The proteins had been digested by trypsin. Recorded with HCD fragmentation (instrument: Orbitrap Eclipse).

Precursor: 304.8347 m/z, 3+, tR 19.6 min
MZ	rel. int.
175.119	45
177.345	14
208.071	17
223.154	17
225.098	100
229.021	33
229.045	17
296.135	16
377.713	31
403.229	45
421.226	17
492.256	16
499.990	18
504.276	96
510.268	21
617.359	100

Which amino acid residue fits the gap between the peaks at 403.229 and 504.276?
The spacing of 101.047 matches threonine (T), whose residue mass is 101.048.

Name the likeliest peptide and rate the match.
ASHITVER
Probability correct: 0.99

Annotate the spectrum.
175.119 (y(1)) | 403.229 (y(3)) | 504.276 (y(4)) | 617.359 (y(5)) | 377.713 (y(6) 2+) | 421.226 (y(7) 2+) | 296.135 (b(3)) | 510.268 (b(5)) | 492.256 (b(5)-H2O) | 225.098 (internal SH)